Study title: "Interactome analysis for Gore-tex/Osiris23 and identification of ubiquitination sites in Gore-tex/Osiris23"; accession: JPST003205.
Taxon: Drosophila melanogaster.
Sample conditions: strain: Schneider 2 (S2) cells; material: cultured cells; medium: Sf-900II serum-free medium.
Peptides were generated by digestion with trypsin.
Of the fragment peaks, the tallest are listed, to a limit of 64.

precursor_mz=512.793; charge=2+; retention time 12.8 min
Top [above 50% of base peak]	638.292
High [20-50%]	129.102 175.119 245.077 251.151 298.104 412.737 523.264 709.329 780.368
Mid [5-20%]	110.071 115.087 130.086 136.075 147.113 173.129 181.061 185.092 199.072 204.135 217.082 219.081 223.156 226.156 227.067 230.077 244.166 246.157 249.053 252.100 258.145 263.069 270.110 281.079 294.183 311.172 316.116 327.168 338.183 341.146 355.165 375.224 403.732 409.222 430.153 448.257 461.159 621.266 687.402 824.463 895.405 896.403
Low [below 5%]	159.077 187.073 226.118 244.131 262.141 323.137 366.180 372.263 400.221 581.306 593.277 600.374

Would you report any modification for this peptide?
Nope.

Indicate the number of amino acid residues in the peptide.
It has 9 residues.

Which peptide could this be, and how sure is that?
  TVHSIDKPK (0.99)

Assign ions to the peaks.
y1-H2O 129.10, y7^2 412.74, y2 244.17, Imm-H 110.07, y1 147.11, y6 687.40, a2 173.13, y7-H2O^2 403.73, b3 338.18, y2-H2O 226.16, y1-NH3 130.09, y7 824.46, b6^2 327.17, y3 372.26, y5 600.37

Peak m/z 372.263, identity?
That peak, m/z 372.263, is y3: the last 3 residues (KPK), charge 1+.

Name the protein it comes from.
Zinc finger protein indra (indra, Q8IRH5), residues 437 to 445.

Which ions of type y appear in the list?
y1, y2, y3, y5, y6 and y7.